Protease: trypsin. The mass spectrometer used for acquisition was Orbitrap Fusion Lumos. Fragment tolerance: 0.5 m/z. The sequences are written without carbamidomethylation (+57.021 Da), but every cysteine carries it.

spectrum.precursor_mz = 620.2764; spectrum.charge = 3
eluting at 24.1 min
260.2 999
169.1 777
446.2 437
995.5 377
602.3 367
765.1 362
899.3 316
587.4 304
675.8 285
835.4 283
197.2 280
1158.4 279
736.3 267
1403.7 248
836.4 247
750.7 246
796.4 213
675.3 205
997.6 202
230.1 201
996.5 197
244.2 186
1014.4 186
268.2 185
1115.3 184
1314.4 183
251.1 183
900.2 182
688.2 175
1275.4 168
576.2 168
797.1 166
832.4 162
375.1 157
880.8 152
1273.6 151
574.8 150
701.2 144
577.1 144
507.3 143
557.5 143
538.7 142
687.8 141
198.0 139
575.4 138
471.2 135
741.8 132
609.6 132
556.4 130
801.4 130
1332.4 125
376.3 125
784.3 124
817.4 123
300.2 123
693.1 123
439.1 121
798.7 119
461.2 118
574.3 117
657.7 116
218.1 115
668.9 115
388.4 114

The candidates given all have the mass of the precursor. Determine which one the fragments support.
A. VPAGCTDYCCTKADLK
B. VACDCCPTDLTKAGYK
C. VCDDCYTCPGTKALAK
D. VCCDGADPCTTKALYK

The answer is A, VPAGCTDYCCTKADLK.

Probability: 99%
Fragment ions: 169.1 a2 | 197.2 b2 | 260.2 y2 | 268.2 b3 | 375.1 y3 | 446.2 y4 | 574.3 y5 | 587.4 y15 3+ | 675.3 y6 | 687.8 y11 2+ | 701.2 b7 | 796.4 y13 2+ | 817.4 y7-H2O | 835.4 y7 | 995.5 y8 | 996.5 y8 13C | 1158.4 y9 | 1273.6 y10